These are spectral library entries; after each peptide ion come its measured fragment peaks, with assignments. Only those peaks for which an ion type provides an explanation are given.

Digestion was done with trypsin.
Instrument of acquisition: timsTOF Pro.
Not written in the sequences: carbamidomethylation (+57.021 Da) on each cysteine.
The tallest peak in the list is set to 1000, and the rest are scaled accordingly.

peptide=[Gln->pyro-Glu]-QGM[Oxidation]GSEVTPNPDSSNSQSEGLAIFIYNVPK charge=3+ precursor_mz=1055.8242
244.163 [26] "y2"
316.095 [16] "b3"
373.114 [78] "b4"
414.161 [17] "int NPDS"
442.135 [68] "b5-H2O"
457.274 [39] "y4"
460.150 [28] "b5"
571.177 [296] "b6-H2O"
588.227 [33] "int PDSSNS"
589.188 [154] "b6"
620.335 [179] "y5"
660.260 [143] "a7"
670.252 [112] "b7-H2O"
688.256 [562] "b7"
733.427 [73] "y6"
761.310 [23] "a8"
771.298 [98] "b8-H2O"
789.303 [503] "b8"
880.489 [288] "y7"
886.351 [20] "b9"
993.573 [142] "y8"
1064.611 [191] "y9"
1075.022 [40] "y20-NH3^2+"
1234.696 [39] "y11"
2166.053 [234] "y20"
2360.128 [113] "y22-NH3"
2377.155 [1000] "y22"
2478.202 [527] "y23"
2577.265 [92] "y24"
Estimated confidence: 0.99

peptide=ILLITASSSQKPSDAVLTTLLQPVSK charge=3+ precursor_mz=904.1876
340.256 [293] "b3"
430.263 [160] "y4"
453.338 [61] "b4"
554.385 [54] "b5"
558.320 [125] "y5"
583.305 [61] "int PSDAVL"
607.418 [49] "b6-H2O"
625.429 [97] "b6"
671.406 [198] "y6"
781.478 [78] "b8-H2O"
784.491 [177] "y7"
784.944 [104] "y15^2+"
885.530 [191] "y8"
986.579 [328] "y9"
1099.669 [131] "y10"
1100.666 [144] "y10 13C"
1120.600 [78] "y22-H2O^2+"
1132.622 [66] "b22-NH3^2+"
1512.825 [321] "b15"
1611.887 [433] "b16"
1808.002 [115] "b18-H2O"
1910.062 [166] "b19-NH3"
1999.100 [178] "y19"
2086.133 [281] "y20"
2258.212 [1000] "y22"
2353.321 [80] "y23-H2O"
2371.301 [428] "y23"
2467.374 [82] "y24-NH3"
2484.377 [535] "y24"
2597.478 [123] "y25"
Estimated confidence: 0.99

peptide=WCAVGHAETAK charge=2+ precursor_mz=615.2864
331.139 [88] "int CAV"
347.113 [211] "b2"
365.193 [107] "int AVGH"
395.167 [74] "int GHAE"
418.148 [145] "b3"
430.225 [204] "y4-H2O"
448.231 [77] "y4"
519.273 [244] "y5"
522.258 [110] "y10^2+"
606.770 [391] "parent-NH3^2+"
656.331 [220] "y6"
683.305 [276] "a6"
711.295 [79] "b6"
713.352 [372] "y7"
812.425 [346] "y8"
865.443 [180] "y9-H2O"
883.456 [1000] "y9"
1043.497 [91] "y10"
Estimated confidence: 0.99

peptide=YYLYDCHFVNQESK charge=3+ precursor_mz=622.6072
217.117 [32] "y2-NH3"
234.143 [41] "y2"
299.139 [300] "a2"
327.133 [109] "b2"
345.173 [56] "y3-H2O"
459.179 [36] "int NQES"
474.214 [42] "y4-NH3"
552.208 [63] "int LYDC"
574.756 [42] "y9^2+"
605.282 [306] "y5"
704.352 [94] "y6"
713.799 [91] "y11^2+"
761.828 [112] "y12-NH3^2+"
762.334 [124] "y12-NH3^2+ 13C"
851.420 [237] "y7"
988.479 [102] "y8"
1263.535 [240] "y10"
1539.686 [1000] "y12"
Estimated confidence: 0.99